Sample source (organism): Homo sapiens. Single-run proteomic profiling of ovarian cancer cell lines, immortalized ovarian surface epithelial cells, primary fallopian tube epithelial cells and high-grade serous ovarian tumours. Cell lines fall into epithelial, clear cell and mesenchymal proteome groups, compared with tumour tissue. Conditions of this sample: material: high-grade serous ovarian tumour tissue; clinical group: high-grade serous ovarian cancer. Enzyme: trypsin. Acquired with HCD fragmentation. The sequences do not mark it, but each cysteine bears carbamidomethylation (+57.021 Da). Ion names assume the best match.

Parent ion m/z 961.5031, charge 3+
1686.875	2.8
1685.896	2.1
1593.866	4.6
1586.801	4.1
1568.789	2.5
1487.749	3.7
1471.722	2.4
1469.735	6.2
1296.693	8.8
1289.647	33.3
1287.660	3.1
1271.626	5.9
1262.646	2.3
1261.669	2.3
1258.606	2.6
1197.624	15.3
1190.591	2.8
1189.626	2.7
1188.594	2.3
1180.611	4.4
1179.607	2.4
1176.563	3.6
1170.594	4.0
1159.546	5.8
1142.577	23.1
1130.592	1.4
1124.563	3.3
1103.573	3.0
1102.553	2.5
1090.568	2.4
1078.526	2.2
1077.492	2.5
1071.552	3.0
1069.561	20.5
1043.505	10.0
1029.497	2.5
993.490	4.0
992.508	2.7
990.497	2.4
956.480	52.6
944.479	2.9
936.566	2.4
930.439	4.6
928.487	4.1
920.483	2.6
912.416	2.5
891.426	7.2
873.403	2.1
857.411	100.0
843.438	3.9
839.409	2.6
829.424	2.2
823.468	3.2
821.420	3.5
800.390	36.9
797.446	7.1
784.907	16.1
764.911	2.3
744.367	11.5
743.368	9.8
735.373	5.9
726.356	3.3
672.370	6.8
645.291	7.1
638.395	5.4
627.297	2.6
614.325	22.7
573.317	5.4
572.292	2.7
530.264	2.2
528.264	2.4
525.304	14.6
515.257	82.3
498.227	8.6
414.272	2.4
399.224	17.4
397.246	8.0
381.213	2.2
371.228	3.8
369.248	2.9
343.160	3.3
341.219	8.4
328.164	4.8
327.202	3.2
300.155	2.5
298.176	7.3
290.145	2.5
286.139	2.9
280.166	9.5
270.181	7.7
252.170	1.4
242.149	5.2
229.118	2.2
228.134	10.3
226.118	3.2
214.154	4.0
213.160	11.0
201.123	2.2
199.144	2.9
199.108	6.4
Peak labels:
* 199.108 = PT internal
* 199.144 = VV internal
* 201.123 = SL internal
* 213.160 = b2
* 214.154 = QL-CO internal
* 226.118 = PQ internal
* 228.134 = VQ internal
* 229.118 = EV internal
* 242.149 = QL internal
* 252.170 = b3-H2O
* 270.181 = b3
* 280.166 = PTV-H2O internal
* 286.139 = PTS internal
* 290.145 = y2
* 298.176 = PTV internal
* 300.155 = IGE internal
* 327.202 = VVQ internal
* 341.219 = VQL internal
* 343.160 = VGGE internal
* 371.228 = a4
* 381.213 = b4-H2O
* 397.246 = PTVV internal
* 399.224 = b4
* 498.227 = y4-NH3
* 515.257 = y4
* 525.304 = PTVVQ internal
* 530.264 = PTSLM internal
* 614.325 = y5
* 645.291 = PTSLMD internal
* 743.368 = y6
* 797.446 = b8
* 800.390 = y7
* 839.409 = y8-H2O
* 857.411 = y8
* 928.487 = b9
* 956.480 = y9
* 1043.505 = b10
* 1069.561 = y10
* 1124.563 = b11-H2O
* 1142.577 = b11
* 1179.607 = y11-H2O
* 1197.624 = y11
* 1271.626 = b12-H2O
* 1289.647 = b12
* 1296.693 = y12
* 1469.735 = b14-H2O
* 1487.749 = b14
* 1568.789 = b15-H2O
* 1586.801 = b15
* 1593.866 = y15
* 1685.896 = b16
Peptide candidates:
1. VIGEPTSLMDVFPTVVQLVGGEVPQDR [confident, 99%]
Theoretical neutral mass: 2881.4895 Da
Intensity explained: 77%
Cleavages seen: 19 of 26
Protein match: Arylsulfatase D (ARSD, P51689)
Location: 407-433
Species: Homo sapiens
Measured neutral mass: 2881.487 Da
Order not shown by the fragments: V1-I2, P5-L8, P13-T14, P24-Q25, D26-R27